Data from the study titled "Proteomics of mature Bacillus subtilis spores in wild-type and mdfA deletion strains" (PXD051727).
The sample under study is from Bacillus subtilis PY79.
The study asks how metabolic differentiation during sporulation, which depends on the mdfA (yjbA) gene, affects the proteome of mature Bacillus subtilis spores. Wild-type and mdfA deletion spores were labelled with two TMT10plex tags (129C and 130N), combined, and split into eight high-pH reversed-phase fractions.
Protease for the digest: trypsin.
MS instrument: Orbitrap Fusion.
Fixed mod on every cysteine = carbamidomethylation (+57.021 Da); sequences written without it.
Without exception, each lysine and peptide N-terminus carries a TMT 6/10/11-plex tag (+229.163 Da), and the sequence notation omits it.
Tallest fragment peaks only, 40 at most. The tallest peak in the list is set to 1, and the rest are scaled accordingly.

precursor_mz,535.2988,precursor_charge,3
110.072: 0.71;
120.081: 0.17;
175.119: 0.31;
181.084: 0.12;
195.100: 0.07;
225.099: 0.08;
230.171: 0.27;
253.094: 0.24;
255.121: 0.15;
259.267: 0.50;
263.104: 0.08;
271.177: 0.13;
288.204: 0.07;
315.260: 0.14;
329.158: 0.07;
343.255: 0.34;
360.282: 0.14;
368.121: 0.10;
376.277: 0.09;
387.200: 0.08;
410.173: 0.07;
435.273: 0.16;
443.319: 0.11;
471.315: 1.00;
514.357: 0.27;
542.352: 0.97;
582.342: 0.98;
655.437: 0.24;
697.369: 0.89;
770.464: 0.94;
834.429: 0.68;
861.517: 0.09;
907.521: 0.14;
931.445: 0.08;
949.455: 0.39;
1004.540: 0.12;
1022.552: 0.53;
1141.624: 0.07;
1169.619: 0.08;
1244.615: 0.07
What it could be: {"IQAIDHDFFLR": "35%", "LQAIDHDFFIR": "30%", "IQAIDHDFFIR": "30%"}
Measured neutral mass: 1602.875 Da
Matched peaks under the best match:
* 110.072 = imm H
* 120.081 = imm F
* 175.119 = y1
* 225.099 = internal-DH-CO
* 230.171 = intact tag
* 253.094 = internal-DH
* 263.104 = internal-DF
* 271.177 = y2-NH3
* 288.204 = y2
* 315.260 = a1
* 343.255 = b1
* 368.121 = internal-DHD
* 410.173 = internal-DFF
* 435.273 = y3
* 443.319 = a2
* 471.315 = b2
* 514.357 = a3
* 542.352 = b3
* 582.342 = y4
* 655.437 = b4
* 697.369 = y5
* 770.464 = b5
* 834.429 = y6
* 907.521 = b6
* 931.445 = y7-H2O
* 949.455 = y7
* 1004.540 = b7-H2O
* 1022.552 = b7
* 1141.624 = a8
* 1169.619 = b8
* 1244.615 = y10-NH3